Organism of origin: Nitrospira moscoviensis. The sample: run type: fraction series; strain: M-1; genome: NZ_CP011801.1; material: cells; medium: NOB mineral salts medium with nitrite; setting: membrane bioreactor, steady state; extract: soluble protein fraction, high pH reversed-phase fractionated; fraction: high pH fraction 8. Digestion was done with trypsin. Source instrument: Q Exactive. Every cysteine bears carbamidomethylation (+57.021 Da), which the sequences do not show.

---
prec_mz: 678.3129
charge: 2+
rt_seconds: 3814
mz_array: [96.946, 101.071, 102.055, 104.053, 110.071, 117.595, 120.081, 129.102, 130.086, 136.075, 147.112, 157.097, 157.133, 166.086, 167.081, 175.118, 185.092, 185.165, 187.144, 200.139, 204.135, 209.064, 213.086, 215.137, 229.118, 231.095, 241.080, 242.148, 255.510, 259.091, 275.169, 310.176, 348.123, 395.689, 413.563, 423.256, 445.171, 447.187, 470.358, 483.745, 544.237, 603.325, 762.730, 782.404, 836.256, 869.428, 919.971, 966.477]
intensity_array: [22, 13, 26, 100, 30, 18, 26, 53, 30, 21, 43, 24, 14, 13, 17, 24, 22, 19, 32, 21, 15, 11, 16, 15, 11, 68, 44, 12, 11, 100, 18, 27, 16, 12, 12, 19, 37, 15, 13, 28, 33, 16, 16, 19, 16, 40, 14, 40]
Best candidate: EEMPSMEVLYK
Certainty: confident
Could also be: nothing close
Molecular formula: C59H94N12O20S2; Bond coverage: 7 of 10; Taxon: Nitrospira moscoviensis; Order not fixed by the main ion series: M6-V8
Ions assigned: 147.112 (y1); 310.176 (y2); 423.256 (y3); 782.404 (y6); 869.428 (y7); 966.477 (y8); 483.745 (y8^2+); 259.091 (b2); 129.102 (y1-H2O); 130.086 (y1-NH3); 241.080 (b2-H2O); 102.055 (a1); 231.095 (a2); 157.097 (internal-PS-CO); 167.081 (internal-PS-H2O); 185.092 (internal-PS); 229.118 (internal-EV); 445.171 (internal-EMPS); 447.187 (internal-SMEV); 544.237 (internal-PSMEV); 104.053 (immonium M); 136.075 (immonium Y)